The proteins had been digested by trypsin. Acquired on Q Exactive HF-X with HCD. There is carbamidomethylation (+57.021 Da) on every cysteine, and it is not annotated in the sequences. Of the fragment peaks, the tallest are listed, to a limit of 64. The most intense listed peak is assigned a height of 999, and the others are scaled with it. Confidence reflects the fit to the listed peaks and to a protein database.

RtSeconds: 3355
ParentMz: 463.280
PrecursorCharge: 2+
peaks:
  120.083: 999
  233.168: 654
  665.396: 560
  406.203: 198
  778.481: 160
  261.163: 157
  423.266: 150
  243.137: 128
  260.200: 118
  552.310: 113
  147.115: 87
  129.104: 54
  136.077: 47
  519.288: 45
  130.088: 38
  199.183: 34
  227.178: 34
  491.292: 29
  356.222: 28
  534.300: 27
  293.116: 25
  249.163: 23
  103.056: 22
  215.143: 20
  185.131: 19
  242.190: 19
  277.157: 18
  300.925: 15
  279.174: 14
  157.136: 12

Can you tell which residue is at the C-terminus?
Lysine, written K.

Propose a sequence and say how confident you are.
1) FLLEYLK | confident

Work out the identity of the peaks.
120.08 is F immonium; 129.10 is y1-H2O; 130.09 is y1-NH3; 136.08 is Y immonium; 147.12 is y1; 199.18 is LL-CO internal; 215.14 is LE-CO internal; 227.18 is LL internal; 233.17 is a2; 242.19 is y2-H2O; 243.14 is LE internal; 249.16 is YL-CO internal; 260.20 is y2; 261.16 is b2; 277.16 is YL internal; 293.12 is EY internal; 356.22 is LLE internal; 406.20 is LEY internal; 423.27 is y3; 519.29 is LLEY internal; 534.30 is y4-H2O; 552.31 is y4; 665.40 is y5; 778.48 is y6

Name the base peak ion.
What appears at m/z 120.083 is F immonium, namely the immonium ion of phenylalanine.

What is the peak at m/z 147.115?
The m/z 147.115 peak is y1, meaning the last residue (K), charge 1+.

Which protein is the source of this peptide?
DNA helicase RecQ (recQ, A0AAW8R9C3, Carnobacterium divergens), residues 219 to 225.

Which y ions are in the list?
y1, y2, y3, y4, y5 and y6.